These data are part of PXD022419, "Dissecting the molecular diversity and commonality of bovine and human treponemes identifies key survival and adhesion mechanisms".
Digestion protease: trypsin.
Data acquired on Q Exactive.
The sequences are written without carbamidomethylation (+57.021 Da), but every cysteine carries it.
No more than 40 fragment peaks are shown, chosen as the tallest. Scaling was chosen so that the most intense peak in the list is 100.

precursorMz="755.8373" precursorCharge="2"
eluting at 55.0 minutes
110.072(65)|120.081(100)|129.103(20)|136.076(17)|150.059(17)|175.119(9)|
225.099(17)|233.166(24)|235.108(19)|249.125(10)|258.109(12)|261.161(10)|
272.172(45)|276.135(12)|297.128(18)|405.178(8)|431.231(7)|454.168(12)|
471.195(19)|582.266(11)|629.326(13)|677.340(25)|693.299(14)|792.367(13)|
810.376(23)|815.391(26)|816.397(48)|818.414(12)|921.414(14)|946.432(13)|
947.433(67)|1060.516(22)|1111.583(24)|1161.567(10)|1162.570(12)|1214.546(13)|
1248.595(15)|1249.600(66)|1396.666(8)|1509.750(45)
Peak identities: 150.059 is y1; 297.128 is y2; 225.099 is b2; 454.168 is b4; 582.266 is b5; 810.376 is b7; 1214.546 is b10; 677.340 is b6-H2O; 792.367 is b7-H2O; 405.178 is internal FQE; 110.072 is immonium H; 120.081 is immonium F
Peptide matches:
1. HSDNKIDFQEFM, probability 99%
PTMs: none
Explained intensity: 34%
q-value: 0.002
Termini: one end was not made by the enzyme
Order not shown by the fragments: H1-S2, D3-N4, I6-D7, F8-E10